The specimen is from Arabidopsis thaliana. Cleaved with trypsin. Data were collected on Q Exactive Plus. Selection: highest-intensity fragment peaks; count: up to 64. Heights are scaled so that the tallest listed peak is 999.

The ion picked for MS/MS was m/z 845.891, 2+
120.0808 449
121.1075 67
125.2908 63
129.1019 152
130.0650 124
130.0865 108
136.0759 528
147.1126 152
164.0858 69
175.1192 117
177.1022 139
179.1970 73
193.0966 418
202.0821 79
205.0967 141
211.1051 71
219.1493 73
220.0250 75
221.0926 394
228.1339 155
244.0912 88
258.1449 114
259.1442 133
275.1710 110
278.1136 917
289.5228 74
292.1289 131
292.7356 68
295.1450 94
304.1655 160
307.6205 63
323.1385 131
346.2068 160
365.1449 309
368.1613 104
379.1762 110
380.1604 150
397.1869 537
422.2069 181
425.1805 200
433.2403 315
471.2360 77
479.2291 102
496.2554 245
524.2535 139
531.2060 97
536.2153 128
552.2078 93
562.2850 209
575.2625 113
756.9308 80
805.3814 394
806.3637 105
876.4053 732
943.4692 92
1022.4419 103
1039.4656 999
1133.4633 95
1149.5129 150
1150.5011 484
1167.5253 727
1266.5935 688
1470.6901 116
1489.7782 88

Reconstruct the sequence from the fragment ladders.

Precursor neutral mass is 1689.767 Da (m/z 845.891, charge state 2+).

y series | from C-terminus | start H2O + H+ (19.018):
y1 147.1126: +128.0948 = K
y2 275.1710: +128.0584 = Q
y3 346.2068: +71.0358 = A
y4 433.2403: +87.0335 = S
y5 562.2850: +129.0447 = E
y7 805.3814: +243.0964 = a gap, perhaps D + Q, or E + N, or G + W
y8 876.4053: +71.0239 = A
y9 1039.4656: +163.0603 = Y
y10 1167.5253: +128.0597 = Q
y11 1266.5935: +99.0682 = V
y13 1470.6901: +204.0966 = a gap, perhaps F + G
From the last y ion to the whole peptide (MH+): 220.08 = a gap, perhaps G + Y

b ions read from the N-terminal end; the starting point is a proton (1.007):
b2 221.0926: +220.0853 = a gap, perhaps G + Y
b3 278.1136: +57.0210 = G
b4 425.1805: +147.0669 = F
b5 524.2535: +99.0730 = V

Partial sequence: {220.0853}GFVQYA{243.0964}ESAQK.

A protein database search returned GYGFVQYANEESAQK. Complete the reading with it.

220.0853 Da is GY, whose residues add up to 220.085.
243.0964 Da is NE, whose residues add up to 243.086.
Peptide mass: 1689.763 Da (calculated).

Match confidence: 99%
Fragment annotation:
immonium F 120.0808
y1-18 129.1019
y1-17 130.0865
immonium Y 136.0759
y1 147.1126
GF-28 internal 177.1022
a2 193.0966
GF internal 205.0967
b2 221.0926
VQ internal 228.1339
NE internal 244.0912
y2-17 258.1449
y2 275.1710
b3 278.1136
QY internal 292.1289
GFV internal 304.1655
y3 346.2068
YGF internal 368.1613
a4 397.1869
b4 425.1805
y4 433.2403
a5 496.2554
b5 524.2535
y5 562.2850
y10-18^2 575.2625
y7 805.3814
y8 876.4053
y9-17 1022.4419
y9 1039.4656
y10-18 1149.5129
y10-17 1150.5011
y10 1167.5253
y11 1266.5935
y13 1470.6901